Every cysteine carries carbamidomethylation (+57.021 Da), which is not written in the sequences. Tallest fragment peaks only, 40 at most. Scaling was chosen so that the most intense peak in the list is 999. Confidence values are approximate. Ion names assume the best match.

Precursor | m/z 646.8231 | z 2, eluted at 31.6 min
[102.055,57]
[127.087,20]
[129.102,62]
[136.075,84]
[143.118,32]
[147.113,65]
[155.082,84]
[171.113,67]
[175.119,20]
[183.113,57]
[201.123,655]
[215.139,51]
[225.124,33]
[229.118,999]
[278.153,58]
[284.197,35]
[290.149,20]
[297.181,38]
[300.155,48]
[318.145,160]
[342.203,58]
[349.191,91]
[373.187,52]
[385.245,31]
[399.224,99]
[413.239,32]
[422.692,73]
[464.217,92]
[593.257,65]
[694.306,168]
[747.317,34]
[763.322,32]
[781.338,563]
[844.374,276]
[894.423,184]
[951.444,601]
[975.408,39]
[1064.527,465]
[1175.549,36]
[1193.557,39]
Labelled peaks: 147.113 is y1; 278.153 is y2; 349.191 is y3; 464.217 is y4; 593.257 is y5; 694.306 is y6; 781.338 is y7; 894.423 is y8; 951.444 is y9; 1064.527 is y10; 229.118 is b2; 342.203 is b3; 399.224 is b4; 129.102 is y1-H2O; 763.322 is y7-H2O; 201.123 is a2; 143.118 is internal LG-CO; 171.113 is internal LG; 284.197 is internal LGL; 300.155 is internal ELG; 413.239 is internal ELGL; 102.055 is imm. E
Suggested sequence: VELGLSTEDAMK
Est. probability: 99%
Modifications: none
Monoisotopic mass: 1291.6330 Da
Error: -1.0 ppm
Explained intensity: 80%
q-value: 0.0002
Protein match: Rhoptry neck protein RON3 (BN1205_064400, V4YW47)
Residues the ladder does not order: V1-E2

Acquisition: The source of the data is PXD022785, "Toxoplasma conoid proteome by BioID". Species sampled: Toxoplasma gondii RH. Enzyme used for proteolysis: trypsin. These spectra were measured on Q Exactive.